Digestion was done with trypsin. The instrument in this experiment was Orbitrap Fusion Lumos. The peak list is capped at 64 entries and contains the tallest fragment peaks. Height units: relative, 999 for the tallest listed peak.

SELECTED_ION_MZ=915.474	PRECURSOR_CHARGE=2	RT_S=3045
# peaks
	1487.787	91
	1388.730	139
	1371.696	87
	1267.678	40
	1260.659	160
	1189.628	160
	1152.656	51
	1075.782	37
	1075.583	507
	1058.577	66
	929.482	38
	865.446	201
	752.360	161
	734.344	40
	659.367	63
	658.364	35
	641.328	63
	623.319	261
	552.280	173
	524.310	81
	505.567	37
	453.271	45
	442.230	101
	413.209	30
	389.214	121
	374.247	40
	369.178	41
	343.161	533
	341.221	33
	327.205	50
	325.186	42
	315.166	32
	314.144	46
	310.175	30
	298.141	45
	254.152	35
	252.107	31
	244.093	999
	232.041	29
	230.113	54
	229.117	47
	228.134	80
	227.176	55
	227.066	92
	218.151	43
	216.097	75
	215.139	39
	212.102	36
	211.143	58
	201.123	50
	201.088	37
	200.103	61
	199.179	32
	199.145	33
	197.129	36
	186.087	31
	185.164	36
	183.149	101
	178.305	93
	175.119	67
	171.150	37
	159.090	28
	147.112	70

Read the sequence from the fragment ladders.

The neutral mass of the precursor (m/z 915.474, 2+) is 1828.933 Da.

Reading the y ions from the C-terminus, with water plus a proton (19.018) as the start:
y1 147.112: +128.094 = K
y2 218.151: +71.039 = A
y4 389.214: +171.063 = a gap that may be G + N (this step gives no order)
y5 552.280: +163.066 = Y
y6 623.319: +71.039 = A
y7 752.360: +129.041 = E
y8 865.446: +113.086 = L/I
y10 1075.583: +210.137 = a gap that may be L/I + P (this step gives no order)
y11 1189.628: +114.045 = N
y12 1260.659: +71.031 = A
y13 1388.730: +128.071 = Q
y14 1487.787: +99.057 = V
Beyond the last y ion, up to the whole peptide (MH+): 342.15 = a gap, left open

Take a proton (1.007) as the start and read the b series from the N-terminus:
b2 244.093: +243.086 = a gap that may be D + Q, or E + N, or G + W (this step gives no order)
b3 343.161: +99.068 = V
b4 442.230: +99.069 = V
b6 641.328: +199.098 = a gap that may be A + Q (this step gives no order)

Partial sequence: [243.086]VVQAN[210.137]LEAY[171.063]AK. L stands for leucine or isoleucine, which have the same mass.

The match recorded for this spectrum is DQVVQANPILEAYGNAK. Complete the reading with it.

243.086: DQ, 243.086 by calculation
210.137: PI, 210.137 by calculation
171.063: GN, 171.064 by calculation
Calculated mass 1828.932 Da; observed 1828.933 Da.

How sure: almost certain, 99%
Explained peaks:
147.112 y1
171.150 internal VV-CO
183.149 internal PI-CO
186.087 internal AN
199.145 internal VV
199.179 internal IL-CO
200.103 internal QA
201.088 internal EA
201.123 y2-NH3
211.143 internal PI
212.102 internal NP
216.097 a2
218.151 y2
227.066 b2-NH3
227.176 internal IL
228.134 internal QV
244.093 b2
315.166 a3
325.186 internal NPI
327.205 internal QVV
343.161 b3
389.214 y4
442.230 b4
453.271 internal PILE
524.310 internal PILEA
552.280 y5
623.319 y6
641.328 b6
734.344 y7-H2O
752.360 y7
865.446 y8
1075.583 y10
1189.628 y11
1260.659 y12
1371.696 y13-NH3
1388.730 y13
1487.787 y14